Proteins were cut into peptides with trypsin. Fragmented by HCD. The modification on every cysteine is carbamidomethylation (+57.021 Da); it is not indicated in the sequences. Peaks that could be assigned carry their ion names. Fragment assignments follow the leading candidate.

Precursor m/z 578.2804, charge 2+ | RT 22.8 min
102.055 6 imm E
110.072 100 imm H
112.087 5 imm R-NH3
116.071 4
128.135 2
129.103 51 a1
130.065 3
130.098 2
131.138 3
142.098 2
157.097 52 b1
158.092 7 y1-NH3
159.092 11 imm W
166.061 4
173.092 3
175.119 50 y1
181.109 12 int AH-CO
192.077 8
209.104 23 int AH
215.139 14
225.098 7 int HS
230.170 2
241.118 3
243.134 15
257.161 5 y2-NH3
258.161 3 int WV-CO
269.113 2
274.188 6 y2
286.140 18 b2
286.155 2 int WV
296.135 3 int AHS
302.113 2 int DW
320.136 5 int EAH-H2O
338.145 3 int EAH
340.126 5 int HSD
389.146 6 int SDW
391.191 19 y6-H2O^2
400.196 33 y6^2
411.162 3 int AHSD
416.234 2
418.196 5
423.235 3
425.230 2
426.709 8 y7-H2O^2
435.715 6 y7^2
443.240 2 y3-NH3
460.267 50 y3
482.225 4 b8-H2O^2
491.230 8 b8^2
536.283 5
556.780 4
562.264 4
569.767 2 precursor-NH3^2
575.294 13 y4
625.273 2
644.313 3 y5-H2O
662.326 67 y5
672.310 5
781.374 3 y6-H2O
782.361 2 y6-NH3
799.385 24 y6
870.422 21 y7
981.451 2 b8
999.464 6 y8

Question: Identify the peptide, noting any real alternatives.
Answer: [+43.0058]-LEAHSDWVR (prob. 99%)

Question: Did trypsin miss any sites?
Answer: Missed sites: 0.

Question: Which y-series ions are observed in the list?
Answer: y1, y2, y3, y4, y5, y6, y7 and y8.

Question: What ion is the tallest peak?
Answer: The ion imm H accounts for m/z 110.072: the immonium ion of histidine.